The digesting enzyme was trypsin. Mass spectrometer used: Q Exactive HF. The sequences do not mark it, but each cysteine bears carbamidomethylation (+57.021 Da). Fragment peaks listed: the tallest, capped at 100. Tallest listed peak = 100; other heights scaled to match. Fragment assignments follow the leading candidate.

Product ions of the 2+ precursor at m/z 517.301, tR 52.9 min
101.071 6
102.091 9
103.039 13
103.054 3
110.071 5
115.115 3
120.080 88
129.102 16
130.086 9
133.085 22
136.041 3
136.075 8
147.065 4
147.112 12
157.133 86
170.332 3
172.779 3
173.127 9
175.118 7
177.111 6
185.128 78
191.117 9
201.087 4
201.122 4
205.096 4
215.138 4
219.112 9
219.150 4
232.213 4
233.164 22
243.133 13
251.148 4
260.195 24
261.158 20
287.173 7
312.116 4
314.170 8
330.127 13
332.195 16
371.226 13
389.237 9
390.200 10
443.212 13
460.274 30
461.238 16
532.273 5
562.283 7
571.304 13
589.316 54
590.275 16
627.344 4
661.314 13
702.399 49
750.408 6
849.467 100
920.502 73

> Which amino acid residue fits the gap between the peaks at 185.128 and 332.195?
A gap of 147.067 fits phenylalanine (F), residue mass 147.068.

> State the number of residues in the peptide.
Peptide length = 9 residues.

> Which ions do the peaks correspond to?
y(1) +K at 147.112 | y(2) +L at 260.195 | y(3) +E at 389.237 | y(4) +A at 460.274 | y(5) +E at 589.316 | y(6) +L at 702.399 | y(7) +F at 849.467 | y(8) +A at 920.502 | b(2) +IA at 185.128 | b(3) +F at 332.195 | y(1)-H2O at 129.102 | y(1)-NH3 at 130.086 | y(3)-H2O at 371.226 | y(5)-H2O at 571.304 | b(6)-H2O at 627.344 | a(2) at 157.133 | internal AF-CO at 191.117 | internal EA at 201.087 | internal LE-CO at 215.138 | internal AF at 219.112 | internal FL-CO at 233.164 | internal LE at 243.133 | internal FL at 261.158 | internal EAE-H2O at 312.116 | internal LEA at 314.170 | internal EAE at 330.127 | internal FLE at 390.200 | internal LEAE at 443.212 | internal AFLE at 461.238 | Imm-F at 120.080

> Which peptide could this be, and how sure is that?
  IAFLEAELK (99%)

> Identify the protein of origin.
Tropomyosin-2-like (LOC116287308, A0A6P8H2K8, Actinia tenebrosa), residues 188 to 196.

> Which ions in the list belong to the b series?
b2 and b3.

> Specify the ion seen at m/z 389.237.
The ion observed at m/z 389.237 is y(3). It represents the last 3 residues (ELK), charge 1+.

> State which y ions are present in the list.
y1, y2, y3, y4, y5, y6, y7 and y8.